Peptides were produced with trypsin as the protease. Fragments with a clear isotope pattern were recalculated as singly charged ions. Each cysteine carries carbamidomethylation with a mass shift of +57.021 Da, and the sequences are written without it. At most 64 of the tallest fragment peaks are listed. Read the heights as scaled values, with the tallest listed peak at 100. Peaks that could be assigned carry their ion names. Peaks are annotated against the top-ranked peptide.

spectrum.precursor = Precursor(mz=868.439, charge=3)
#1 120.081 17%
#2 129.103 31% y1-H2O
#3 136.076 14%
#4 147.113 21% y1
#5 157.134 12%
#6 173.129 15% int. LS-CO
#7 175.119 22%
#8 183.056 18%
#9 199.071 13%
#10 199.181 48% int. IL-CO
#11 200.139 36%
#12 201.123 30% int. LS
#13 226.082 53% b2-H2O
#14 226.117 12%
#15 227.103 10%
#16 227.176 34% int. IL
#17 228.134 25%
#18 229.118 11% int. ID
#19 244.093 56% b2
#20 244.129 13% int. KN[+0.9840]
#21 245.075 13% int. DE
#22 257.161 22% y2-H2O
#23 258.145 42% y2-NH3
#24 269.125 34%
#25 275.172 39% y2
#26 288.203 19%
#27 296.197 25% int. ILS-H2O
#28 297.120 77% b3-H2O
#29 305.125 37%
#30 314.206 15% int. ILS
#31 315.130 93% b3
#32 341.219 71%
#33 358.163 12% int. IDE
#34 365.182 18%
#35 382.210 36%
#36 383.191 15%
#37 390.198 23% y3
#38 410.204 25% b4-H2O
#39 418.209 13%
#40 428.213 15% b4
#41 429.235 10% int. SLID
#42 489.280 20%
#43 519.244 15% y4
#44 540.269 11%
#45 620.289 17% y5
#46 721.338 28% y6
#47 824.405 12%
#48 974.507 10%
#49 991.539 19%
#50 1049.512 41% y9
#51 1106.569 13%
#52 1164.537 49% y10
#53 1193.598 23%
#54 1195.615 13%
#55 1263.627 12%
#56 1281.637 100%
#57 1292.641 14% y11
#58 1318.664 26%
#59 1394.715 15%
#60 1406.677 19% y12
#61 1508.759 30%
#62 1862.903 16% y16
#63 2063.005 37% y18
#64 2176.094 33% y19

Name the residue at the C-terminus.
Residue: lysine (K).

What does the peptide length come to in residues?
The peptide is 23 residues long.

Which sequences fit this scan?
{"ENAILSLIDEVNKN[+0.9840]SLQTTEDQK": 0.98}

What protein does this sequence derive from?
Nuclear pore complex protein Nup93-like (LOC118273474, A0A9R0DR69, Spodoptera frugiperda), residues 104 to 126; the same sequence is also encoded elsewhere (other genes: 2).

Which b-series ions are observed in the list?
b2, b3 and b4.

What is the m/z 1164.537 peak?
m/z 1164.537, ion y10, the last 10 residues (NSLQTTEDQK), charge 1+.